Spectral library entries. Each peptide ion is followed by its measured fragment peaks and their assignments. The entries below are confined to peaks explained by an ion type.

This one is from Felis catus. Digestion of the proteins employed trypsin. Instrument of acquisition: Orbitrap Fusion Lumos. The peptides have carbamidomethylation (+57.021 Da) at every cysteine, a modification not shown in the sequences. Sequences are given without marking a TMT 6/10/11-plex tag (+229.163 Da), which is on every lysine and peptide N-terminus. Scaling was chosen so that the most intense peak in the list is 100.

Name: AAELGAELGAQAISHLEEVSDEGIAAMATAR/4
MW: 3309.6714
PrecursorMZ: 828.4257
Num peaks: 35
102.055 10 Imm-E
110.071 16 Imm-H
175.119 17 y1
203.066 11 internal SD
245.077 9 internal DE
246.155 8 y2
418.240 13 y4
501.285 16 b3
549.281 22 y5
614.370 15 b4
620.318 52 y6
671.393 32 b5
691.356 100 y7
742.429 27 b6
804.440 11 y8
861.461 38 y9
871.472 49 b7
881.485 19 b16(2+)
946.008 37 b17(2+)
946.510 56 b17(2+) 13C
984.562 18 b8
990.509 12 y10
991.506 14 y10 13C
1010.530 60 b18(2+)
1011.033 98 b18(2+) 13C
1041.572 9 b9
1060.070 24 b19(2+)
1060.566 50 b19(2+) 13C
1095.075 12 b20-NH3(2+)
1112.611 14 b10
1161.090 16 b21(2+)
1192.558 16 y12
1193.562 18 y12 13C
1245.621 12 b23-NH3(2+)
1254.134 14 b23(2+)
Certainty: 99%

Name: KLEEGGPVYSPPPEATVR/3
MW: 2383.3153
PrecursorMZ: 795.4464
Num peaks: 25
136.075 10 Imm-Y
175.118 8 y1
230.170 26 tag ion
294.216 8 b1(2+)
385.214 28 y7(2+)
415.280 12 b3(2+)
433.740 23 y8(2+)
446.272 14 y4
479.802 23 b4(2+)
508.314 12 b5(2+)
536.823 100 b6(2+)
585.351 47 b7(2+)
587.430 10 b1
634.885 79 b8(2+)
672.367 17 y6
716.416 40 b9(2+)
750.926 33 b10-H2O(2+)
759.932 27 b10(2+)
769.421 44 y7
866.472 81 y8
953.503 58 y9
958.601 9 b4
1015.614 9 b5
1072.637 29 b6
1116.566 42 y10
Certainty: 99%

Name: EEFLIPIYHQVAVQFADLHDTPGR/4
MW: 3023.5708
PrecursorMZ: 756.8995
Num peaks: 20
110.071 57 Imm-H
120.081 47 Imm-F
136.075 82 Imm-Y
175.118 27 y1
230.170 45 tag ion
332.664 19 y6-H2O(2+)
341.667 27 y6(2+)
430.242 45 y4
488.254 17 b2
545.267 29 y5
635.324 34 b3
748.408 100 b4
750.407 24 b10(2+)
795.410 18 y7
799.939 28 b11(2+)
835.459 33 b12(2+)
861.491 81 b5
949.027 21 b14(2+)
981.469 24 y9
1128.540 25 y10
Certainty: 99%